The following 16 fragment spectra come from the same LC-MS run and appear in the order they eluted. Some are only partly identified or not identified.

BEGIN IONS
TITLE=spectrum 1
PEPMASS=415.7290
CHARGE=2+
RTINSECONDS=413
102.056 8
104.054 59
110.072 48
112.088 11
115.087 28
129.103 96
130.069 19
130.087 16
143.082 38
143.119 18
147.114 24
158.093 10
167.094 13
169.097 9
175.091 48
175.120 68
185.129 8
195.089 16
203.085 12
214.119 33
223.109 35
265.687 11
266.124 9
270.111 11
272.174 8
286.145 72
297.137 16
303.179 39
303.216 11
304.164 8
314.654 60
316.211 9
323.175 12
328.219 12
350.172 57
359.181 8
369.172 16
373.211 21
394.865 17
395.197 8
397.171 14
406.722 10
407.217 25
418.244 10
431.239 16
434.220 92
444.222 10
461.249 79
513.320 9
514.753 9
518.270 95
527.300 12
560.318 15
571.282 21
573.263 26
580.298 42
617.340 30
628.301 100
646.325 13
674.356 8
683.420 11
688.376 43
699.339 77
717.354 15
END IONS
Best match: AAAVSGQAR (0.85) / none of these (0.15)
Formula: C33H59N13O12 | Intensity explained: 23% | Neutral mass: 829.443 Da
Identified fragments:
mz,ion
518.270,y5+
175.120,y1+
688.376,y7+
143.082,b2+
214.119,b3+
617.340,y6+
115.087,a2+
407.217,prec-NH3++
431.239,y4+
112.088,imm R-NH3
406.722,prec-H2O++
158.093,y1-NH3+

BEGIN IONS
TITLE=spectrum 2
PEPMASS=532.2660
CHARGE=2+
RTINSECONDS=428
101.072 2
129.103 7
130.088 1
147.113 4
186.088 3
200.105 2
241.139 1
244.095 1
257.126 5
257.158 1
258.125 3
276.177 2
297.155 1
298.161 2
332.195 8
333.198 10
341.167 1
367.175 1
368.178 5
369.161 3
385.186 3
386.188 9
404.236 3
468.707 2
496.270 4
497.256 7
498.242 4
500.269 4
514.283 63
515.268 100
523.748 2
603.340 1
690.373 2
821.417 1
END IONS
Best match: not identified
Neutral mass: 1062.517 Da

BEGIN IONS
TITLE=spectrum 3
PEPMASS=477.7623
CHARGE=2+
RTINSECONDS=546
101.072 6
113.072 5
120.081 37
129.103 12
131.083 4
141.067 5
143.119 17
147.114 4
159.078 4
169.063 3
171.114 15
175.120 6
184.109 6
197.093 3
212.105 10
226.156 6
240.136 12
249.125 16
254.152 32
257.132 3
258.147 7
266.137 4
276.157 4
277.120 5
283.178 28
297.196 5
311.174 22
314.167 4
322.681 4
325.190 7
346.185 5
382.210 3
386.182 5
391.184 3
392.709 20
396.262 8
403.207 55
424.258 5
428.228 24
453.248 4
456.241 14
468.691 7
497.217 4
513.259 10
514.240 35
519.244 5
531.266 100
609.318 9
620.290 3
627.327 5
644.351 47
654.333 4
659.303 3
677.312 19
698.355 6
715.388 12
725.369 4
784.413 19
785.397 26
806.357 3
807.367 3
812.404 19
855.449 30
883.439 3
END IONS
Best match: no peptide assigned
Neutral mass: 953.510 Da
Part of the spectrum fits: FEGTGADEK (2+, m/z 477.22): y1+ 147.114, y2+ 276.157, b2+ 277.120, y3+ 391.184, y5+ 519.244, y6+ 620.290, y7+ 677.312, y8+ 806.357

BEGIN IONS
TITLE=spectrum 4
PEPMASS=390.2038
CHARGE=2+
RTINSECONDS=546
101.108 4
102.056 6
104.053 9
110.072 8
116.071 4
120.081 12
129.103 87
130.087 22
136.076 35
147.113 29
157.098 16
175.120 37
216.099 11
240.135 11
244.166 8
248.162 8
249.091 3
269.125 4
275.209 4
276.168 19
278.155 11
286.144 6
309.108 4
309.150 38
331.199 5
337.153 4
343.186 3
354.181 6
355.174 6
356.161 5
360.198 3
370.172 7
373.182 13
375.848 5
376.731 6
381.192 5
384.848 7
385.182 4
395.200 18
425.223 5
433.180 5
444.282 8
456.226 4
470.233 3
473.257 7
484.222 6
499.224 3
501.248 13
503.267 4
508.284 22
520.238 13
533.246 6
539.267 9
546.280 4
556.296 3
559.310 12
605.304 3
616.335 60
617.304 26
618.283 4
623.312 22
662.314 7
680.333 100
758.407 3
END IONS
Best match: VGDIM(+15.99)TK (0.98)
Formula: C32H58N8O12S | Intensity explained: 52% | Neutral mass: 778.393 Da
Identified fragments:
mz,ion
680.333,y6+
129.103,a2+
616.335,y6-CH4SO+
147.113,y1+
130.087,y1-NH3+
623.312,y5+
508.284,y4+
395.200,y3+
157.098,b2+
559.310,y5-CH4SO+
104.053,imm M
248.162,y2+
444.282,y4-CH4SO+
286.144,internal-GDI
433.180,internal-GDIM(+15.99)
331.199,y3-CH4SO+
101.108,imm K
605.304,y5-H2O+
249.091,internal-M(+15.99)T

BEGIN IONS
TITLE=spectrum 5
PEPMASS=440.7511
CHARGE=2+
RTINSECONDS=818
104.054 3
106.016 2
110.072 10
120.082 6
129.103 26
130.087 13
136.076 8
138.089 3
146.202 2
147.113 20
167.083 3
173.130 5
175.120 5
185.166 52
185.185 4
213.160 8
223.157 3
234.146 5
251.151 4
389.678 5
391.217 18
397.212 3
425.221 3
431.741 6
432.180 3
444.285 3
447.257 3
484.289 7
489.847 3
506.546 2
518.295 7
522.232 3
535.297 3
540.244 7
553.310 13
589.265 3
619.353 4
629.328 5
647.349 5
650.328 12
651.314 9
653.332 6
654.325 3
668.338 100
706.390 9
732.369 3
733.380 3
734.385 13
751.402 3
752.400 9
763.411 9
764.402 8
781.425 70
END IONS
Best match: no peptide assigned
Neutral mass: 879.488 Da

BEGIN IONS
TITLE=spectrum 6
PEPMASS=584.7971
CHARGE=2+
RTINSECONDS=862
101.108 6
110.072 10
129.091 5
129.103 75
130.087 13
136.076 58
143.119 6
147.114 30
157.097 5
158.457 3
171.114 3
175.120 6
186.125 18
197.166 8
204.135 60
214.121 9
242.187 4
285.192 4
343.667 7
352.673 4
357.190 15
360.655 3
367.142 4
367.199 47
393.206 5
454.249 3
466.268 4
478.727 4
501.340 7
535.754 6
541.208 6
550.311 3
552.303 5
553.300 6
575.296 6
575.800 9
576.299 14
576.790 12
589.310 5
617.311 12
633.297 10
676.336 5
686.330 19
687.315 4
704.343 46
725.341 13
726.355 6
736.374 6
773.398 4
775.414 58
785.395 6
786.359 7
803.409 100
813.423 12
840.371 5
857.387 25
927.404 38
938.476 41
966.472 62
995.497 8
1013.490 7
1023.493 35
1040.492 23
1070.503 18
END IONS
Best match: KLSDGYMQAR (0.90)
Formula: C49H81N15O16S | Intensity explained: 16% | Neutral mass: 1167.580 Da
Identified fragments:
mz,ion
136.076,imm Y
927.404,y8+
1040.492,y9+
357.190,y3-NH3+
725.341,y6+
101.108,a1+
175.120,y1+
840.371,y7+
242.187,b2+
Likely interfering peptide: RAEPYSVYGK (2+, m/z 585.30): y1+ 147.114, y2+ 204.135, y3+ 367.199, y4+ 466.268, y5+ 553.300, b5+ 617.311, b6+ 704.343, b7+ 803.409, y7+ 813.423, b8+ 966.472, b9+ 1023.493

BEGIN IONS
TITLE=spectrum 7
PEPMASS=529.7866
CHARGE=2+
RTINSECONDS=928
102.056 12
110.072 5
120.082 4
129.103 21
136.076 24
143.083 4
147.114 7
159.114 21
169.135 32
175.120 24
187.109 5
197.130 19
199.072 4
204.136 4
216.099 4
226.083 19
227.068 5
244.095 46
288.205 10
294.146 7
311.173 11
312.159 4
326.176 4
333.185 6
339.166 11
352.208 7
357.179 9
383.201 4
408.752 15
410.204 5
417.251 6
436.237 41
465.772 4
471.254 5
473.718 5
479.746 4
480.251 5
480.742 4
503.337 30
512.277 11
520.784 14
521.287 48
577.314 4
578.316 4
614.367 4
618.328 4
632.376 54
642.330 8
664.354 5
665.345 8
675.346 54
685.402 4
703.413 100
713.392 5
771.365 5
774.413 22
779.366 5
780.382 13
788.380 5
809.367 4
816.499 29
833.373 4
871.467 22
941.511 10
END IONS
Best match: QRLEDELR (0.25) / none of these (0.75)
Neutral mass: 1057.559 Da
Identified fragments:
mz,ion
175.120,y1+
774.413,y6+
520.784,prec-H2O++
102.056,imm E
288.205,y2+
642.330,b5+
417.251,y3+
771.365,b6+
Likely interfering peptide: ENIAESLKR (2+, m/z 530.30): b2+ 244.095, b3+ 357.179, y4+ 503.337, y5+ 632.376, y6+ 703.413, y7+ 816.499

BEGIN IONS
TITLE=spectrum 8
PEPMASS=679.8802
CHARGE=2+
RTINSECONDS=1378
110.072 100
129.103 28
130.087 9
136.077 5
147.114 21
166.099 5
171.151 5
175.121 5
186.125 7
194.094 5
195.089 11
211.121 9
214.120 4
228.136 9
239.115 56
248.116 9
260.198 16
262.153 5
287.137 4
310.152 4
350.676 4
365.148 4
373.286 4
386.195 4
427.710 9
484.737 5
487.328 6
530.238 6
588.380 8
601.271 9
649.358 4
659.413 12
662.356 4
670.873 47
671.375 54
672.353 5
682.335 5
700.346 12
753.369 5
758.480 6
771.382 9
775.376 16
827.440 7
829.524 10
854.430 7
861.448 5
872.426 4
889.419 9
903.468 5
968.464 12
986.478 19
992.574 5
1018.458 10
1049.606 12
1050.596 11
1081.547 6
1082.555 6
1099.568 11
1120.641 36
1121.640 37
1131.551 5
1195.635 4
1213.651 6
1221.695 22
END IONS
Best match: none found
Neutral mass: 1357.746 Da

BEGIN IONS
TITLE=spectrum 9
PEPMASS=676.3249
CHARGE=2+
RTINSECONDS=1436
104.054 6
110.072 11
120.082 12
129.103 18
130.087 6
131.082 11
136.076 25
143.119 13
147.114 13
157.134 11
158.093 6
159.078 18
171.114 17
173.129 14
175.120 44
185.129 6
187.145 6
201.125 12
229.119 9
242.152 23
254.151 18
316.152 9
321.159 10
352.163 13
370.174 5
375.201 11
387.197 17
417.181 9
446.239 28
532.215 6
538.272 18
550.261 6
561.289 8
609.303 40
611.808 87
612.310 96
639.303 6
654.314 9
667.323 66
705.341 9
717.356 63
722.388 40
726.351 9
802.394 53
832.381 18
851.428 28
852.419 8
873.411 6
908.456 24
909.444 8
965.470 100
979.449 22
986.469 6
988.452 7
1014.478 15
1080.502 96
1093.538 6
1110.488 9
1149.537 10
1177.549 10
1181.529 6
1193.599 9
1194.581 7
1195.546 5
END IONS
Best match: ASLDGGELYAAER (0.90)
Formula: C57H90N16O22 | Intensity explained: 46% | Neutral mass: 1350.635 Da
Identified fragments:
mz,ion
965.470,y9+
1080.502,y10+
667.323,prec-H2O++
175.120,y1+
609.303,y5+
722.388,y6+
851.428,y7+
446.239,y4+
136.076,imm Y
908.456,y8+
159.078,b2+
254.151,b3-H2O+
173.129,internal-SL-CO
201.125,internal-SL
131.082,a2+
375.201,y3+
1177.549,b12+
316.152,internal-SLD
229.119,internal-LD
158.093,y1-NH3+

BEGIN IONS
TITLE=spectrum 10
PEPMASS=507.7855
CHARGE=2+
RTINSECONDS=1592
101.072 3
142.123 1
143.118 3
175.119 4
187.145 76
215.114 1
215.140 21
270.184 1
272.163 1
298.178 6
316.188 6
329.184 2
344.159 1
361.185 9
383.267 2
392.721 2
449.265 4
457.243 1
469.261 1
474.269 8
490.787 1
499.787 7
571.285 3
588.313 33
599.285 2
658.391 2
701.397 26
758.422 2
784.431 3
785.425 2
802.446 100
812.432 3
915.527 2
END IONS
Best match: not identified
Neutral mass: 1013.556 Da

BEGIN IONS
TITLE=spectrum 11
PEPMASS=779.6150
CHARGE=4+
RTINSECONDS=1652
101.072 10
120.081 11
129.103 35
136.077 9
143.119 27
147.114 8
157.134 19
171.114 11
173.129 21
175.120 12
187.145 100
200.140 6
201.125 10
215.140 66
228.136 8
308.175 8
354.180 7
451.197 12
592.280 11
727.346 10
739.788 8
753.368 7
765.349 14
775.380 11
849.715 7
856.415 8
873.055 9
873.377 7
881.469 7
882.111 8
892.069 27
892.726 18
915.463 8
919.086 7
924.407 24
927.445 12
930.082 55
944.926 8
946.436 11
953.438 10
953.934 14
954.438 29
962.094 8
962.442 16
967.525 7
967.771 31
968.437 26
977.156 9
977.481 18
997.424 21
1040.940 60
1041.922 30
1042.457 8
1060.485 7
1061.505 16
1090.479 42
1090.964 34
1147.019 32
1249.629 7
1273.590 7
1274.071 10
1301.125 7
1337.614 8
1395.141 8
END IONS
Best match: unknown
Neutral mass: 3114.431 Da

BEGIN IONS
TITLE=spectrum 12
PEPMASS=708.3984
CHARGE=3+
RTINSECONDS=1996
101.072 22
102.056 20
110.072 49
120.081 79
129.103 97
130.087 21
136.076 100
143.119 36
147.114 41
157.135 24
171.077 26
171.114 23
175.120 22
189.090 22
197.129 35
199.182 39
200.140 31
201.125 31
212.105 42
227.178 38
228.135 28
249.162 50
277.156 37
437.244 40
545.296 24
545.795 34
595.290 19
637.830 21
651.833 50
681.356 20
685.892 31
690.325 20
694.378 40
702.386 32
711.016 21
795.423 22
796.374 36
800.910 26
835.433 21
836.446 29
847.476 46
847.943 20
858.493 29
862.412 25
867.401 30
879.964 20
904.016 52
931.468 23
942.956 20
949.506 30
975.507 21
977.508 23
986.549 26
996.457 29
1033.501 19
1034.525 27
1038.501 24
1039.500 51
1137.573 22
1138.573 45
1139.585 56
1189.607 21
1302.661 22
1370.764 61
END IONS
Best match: unknown
Neutral mass: 2122.173 Da

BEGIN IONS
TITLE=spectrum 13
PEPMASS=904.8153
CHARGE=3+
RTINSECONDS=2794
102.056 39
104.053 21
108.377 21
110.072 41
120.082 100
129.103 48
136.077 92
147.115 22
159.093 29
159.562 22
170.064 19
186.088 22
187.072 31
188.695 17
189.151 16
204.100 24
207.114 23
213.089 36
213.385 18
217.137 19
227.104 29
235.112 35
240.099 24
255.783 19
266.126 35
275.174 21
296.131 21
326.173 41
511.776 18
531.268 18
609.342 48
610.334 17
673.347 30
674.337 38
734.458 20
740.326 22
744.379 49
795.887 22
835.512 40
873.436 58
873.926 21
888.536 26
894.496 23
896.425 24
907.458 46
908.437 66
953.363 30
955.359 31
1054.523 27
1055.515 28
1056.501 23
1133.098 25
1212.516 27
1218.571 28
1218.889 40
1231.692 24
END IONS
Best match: unassigned
Neutral mass: 2711.424 Da

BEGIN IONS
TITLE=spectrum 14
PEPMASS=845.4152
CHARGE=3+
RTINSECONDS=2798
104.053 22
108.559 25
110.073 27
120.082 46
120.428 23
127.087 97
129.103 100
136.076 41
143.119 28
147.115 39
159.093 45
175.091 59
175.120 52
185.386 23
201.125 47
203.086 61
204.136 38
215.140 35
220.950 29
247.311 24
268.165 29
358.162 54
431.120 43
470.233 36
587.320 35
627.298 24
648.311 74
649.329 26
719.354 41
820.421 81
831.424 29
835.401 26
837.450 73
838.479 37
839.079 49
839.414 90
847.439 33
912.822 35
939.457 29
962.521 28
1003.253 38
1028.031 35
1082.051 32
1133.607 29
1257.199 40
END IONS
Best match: not identified
Neutral mass: 2533.224 Da

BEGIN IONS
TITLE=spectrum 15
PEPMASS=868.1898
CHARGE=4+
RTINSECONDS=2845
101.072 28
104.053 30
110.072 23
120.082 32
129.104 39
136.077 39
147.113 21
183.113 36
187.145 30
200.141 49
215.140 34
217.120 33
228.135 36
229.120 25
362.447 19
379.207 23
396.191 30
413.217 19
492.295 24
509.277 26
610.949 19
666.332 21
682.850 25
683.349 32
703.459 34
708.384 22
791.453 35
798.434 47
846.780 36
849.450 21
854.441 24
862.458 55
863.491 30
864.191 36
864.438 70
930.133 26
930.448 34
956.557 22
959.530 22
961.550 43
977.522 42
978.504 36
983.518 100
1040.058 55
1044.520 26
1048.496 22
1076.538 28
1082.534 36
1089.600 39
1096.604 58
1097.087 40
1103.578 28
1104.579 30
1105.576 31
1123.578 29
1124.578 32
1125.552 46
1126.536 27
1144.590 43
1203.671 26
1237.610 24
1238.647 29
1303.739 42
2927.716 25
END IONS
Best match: unknown
Neutral mass: 3468.730 Da

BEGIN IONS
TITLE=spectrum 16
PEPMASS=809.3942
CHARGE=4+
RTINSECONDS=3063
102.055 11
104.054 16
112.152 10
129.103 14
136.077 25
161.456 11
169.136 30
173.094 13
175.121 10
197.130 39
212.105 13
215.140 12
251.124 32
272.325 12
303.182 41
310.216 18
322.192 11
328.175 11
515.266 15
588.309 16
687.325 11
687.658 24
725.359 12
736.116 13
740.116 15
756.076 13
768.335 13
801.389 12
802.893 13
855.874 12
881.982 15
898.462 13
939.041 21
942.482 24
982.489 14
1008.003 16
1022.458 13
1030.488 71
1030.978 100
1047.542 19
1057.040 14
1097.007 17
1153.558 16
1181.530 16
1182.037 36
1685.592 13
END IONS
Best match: MFPVITAIGNMPGWIAHWNEETHSPDQR (0.60) / none of these (0.40)
Neutral mass: 3233.548 Da
Identified fragments:
mz,ion
1030.488,y17++
303.182,y2+
1182.037,y20++ 13C
251.124,a2+
687.658,y17+++ 13C
310.216,internal-PVI
104.054,imm M
1181.530,y20++
515.266,y4+
768.335,y12++
687.325,y17+++
102.055,imm E
322.192,internal-IAH
175.121,y1+

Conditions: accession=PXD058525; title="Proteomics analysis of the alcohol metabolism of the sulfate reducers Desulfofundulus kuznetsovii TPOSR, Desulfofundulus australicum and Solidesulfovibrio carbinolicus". Experimental condition: material: cells; genotype: wild type; treatment: electron donor: methanol; dose: 20 mM; medium: sulfate basal medium with cobalt and vitamin B12; time: mid-exponential phase. The proteins were cleaved with trypsin. The measurements used Orbitrap Exploris 480 as the mass spectrometer and HCD for fragmentation.